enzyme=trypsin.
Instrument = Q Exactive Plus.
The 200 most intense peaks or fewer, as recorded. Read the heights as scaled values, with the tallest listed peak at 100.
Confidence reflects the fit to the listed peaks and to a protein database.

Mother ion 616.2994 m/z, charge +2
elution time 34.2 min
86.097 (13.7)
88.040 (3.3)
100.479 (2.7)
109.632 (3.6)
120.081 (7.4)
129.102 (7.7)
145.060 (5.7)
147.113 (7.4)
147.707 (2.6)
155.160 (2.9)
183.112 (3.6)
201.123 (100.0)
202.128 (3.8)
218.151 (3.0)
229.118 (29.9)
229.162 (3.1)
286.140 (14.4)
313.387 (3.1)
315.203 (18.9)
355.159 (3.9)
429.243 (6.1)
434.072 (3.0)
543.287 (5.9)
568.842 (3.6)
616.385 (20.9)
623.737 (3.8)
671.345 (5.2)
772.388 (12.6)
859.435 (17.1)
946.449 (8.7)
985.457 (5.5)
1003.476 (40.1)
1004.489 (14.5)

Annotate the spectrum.
147.11 y1 | 218.15 y2 | 315.20 y3 | 429.24 y4 | 543.29 y5 | 671.35 y6 | 772.39 y7 | 859.44 y8 | 946.45 y9 | 1003.48 y10 | 229.12 b2 | 286.14 b3 | 129.10 y1-H2O | 985.46 y10-H2O | 355.16 b4-H2O | 88.04 a1 | 201.12 a2 | 145.06 GS internal | 86.10 imm. L/I | 202.13 a2 isotope

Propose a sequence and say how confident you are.
DLGSSTQNNPAK (near certain, 99%)

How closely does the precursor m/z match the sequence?
With a calculated m/z of 616.2993, the error comes to +0.2 ppm.